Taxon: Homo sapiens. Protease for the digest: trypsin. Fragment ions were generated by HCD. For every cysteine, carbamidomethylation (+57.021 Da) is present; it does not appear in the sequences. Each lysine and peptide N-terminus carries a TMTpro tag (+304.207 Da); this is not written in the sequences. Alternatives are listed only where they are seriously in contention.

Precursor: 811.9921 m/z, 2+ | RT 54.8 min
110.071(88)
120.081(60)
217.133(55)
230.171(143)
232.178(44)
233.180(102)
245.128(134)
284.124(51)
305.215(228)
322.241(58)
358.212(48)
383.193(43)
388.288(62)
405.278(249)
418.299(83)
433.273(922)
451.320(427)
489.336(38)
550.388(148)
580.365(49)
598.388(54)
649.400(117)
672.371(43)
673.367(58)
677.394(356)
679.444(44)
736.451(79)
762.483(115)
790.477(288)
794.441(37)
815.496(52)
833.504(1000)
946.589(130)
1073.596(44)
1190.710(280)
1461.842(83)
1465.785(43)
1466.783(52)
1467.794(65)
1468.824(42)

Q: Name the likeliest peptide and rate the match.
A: QPFLPGEVK (confidence 0.99)

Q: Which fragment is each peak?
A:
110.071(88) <?>
120.081(60) <imm F>
217.133(55) <int PF-CO>
230.171(143) <?>
232.178(44) <?>
233.180(102) <?>
245.128(134) <int PF>
284.124(51) <int PGE>
305.215(228) <intact tag>
322.241(58) <?>
358.212(48) <int PFL>
383.193(43) <int PGEV>
388.288(62) <?>
405.278(249) <a1>
418.299(83) <?>
433.273(922) <b1>
451.320(427) <y1>
489.336(38) <?>
550.388(148) <y2>
580.365(49) <?>
598.388(54) <?>
649.400(117) <a3>
672.371(43) <?>
673.367(58) <?>
677.394(356) <b3>
679.444(44) <?>
736.451(79) <y4>
762.483(115) <a4>
790.477(288) <b4>
794.441(37) <?>
815.496(52) <y5-H2O>
833.504(1000) <y5>
946.589(130) <y6>
1073.596(44) <b7>
1190.710(280) <y8>
1461.842(83) <?>
1465.785(43) <?>
1466.783(52) <?>
1467.794(65) <?>
1468.824(42) <?>

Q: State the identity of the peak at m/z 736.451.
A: The peak at m/z 736.451 is the ion y4, which here means the last 4 residues (GEVK), charge 1+.

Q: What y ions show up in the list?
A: y1, y2, y4, y5, y6 and y8.

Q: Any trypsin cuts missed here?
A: No.